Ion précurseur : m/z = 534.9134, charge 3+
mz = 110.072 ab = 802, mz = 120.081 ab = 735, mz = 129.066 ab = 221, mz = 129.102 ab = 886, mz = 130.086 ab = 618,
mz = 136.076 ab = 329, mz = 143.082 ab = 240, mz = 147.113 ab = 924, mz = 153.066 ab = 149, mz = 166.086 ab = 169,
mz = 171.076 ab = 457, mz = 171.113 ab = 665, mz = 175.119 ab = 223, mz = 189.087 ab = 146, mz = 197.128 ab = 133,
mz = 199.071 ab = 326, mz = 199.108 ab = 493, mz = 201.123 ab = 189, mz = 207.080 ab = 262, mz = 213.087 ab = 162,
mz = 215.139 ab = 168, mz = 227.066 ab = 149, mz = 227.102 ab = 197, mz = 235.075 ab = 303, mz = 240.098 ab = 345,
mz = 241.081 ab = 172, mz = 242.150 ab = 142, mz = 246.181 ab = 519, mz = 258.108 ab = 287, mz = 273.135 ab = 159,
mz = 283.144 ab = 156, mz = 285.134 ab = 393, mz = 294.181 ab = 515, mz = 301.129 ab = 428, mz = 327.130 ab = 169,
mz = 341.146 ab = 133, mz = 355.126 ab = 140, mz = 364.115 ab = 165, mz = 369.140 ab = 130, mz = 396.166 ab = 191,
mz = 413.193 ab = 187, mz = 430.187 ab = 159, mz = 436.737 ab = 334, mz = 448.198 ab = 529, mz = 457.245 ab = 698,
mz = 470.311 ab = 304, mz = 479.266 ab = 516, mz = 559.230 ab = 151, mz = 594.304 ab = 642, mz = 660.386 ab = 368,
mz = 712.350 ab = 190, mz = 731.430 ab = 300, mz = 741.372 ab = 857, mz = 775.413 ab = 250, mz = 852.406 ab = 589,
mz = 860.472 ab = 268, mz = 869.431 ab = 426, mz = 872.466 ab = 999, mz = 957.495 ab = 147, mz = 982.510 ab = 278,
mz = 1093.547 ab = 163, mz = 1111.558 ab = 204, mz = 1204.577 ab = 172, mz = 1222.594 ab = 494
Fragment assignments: {"y1+": 147.113, "y2+": 294.181, "y3+": 457.245, "y4+": 594.304, "y5+": 741.372, "y6+": 869.431, "y7+": 982.510, "y8+": 1111.558, "b2+": 235.075, "b3+": 364.115, "y1-H2O+": 129.102, "y1-NH3+": 130.086, "y6-NH3+": 852.406, "y8-H2O+": 1093.547, "y9-NH3+": 1222.594, "b2-CH4SO+": 171.076, "a2+": 207.080, "int(EQ-H2O)": 240.098, "int(LQ)": 242.150, "int(EQ)": 258.108, "int(HY-CO)": 273.135, "int(FH)": 285.134, "int(HY)": 301.129, "int(QFH)": 413.193, "int(FHY)": 448.198, "Imm-H": 110.072, "Imm-F": 120.081, "Imm-Y": 136.076}
Plausible peptides:
1. M(+15.99)SEQELQFHYFK: 99%
Modifications: oxidation on M1; Formula: C73H103N17O22S; Calculated mass: 1601.7184 Da; Mass error: -0.0 ppm; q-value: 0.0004; Measured neutral mass: 1601.718 Da; Residues whose order the peaks leave open: M1-S2

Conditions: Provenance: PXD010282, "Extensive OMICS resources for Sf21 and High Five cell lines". Species in the dataset: Spodoptera frugiperda and Trichoplusia ni. Sample details: strain: Sf21; material: cells; extract: tryptic peptides, high pH reversed-phase prefractionated; method: MaxQuant Andromeda peak list, HCD FTMS. For digestion, trypsin was used. These are deconvoluted peaks, so an ion of higher charge, the precursor included, can appear at its 1+ m/z.